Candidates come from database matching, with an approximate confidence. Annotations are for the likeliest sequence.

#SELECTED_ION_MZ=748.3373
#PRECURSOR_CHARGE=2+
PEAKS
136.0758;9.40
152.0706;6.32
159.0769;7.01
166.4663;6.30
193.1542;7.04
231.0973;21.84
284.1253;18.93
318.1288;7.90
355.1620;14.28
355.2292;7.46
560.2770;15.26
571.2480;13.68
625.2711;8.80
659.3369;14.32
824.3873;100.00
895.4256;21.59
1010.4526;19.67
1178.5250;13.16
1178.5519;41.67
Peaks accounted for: GT internal 159.0769; b2 231.0973; PAD internal 284.1253; b3 318.1288; y8-H2O 2+ 355.1620; y6 571.2480; y9 824.3873; y10 895.4256; y11 1010.4526; y13 1178.5519
Suggested sequence: TESPADAPGVADGTHA
Reliability: 0.90
PTMs: none | Elemental formula: C61H94N18O26 | Mass error: +0.9 ppm | Matched intensity: 75% | Cleavages seen: 6 of 15 | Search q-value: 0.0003 | Source protein: Ribonuclease P protein component (rnpA, Q9HT05) | Location: 120-135 | Species: Pseudomonas aeruginosa | Precursor neutral mass: 1494.660 Da | Residues the ladder does not order: T1-E2, P4-A5, P8-V10, A11-A16

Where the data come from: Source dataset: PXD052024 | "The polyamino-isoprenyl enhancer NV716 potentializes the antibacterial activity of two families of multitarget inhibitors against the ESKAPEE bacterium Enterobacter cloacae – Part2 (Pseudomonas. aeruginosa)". The analysed material came from Pseudomonas aeruginosa BWHPSA046. Sample details: strain: PAO1; material: total cell lysate; extract: streptavidin enrichment of desthiobiotin-clicked proteins. Digestion of the proteins employed trypsin. Data were collected on Q Exactive Plus. The peak lists were processed by MaxQuant, which moves fragments of known charge to their 1+ m/z.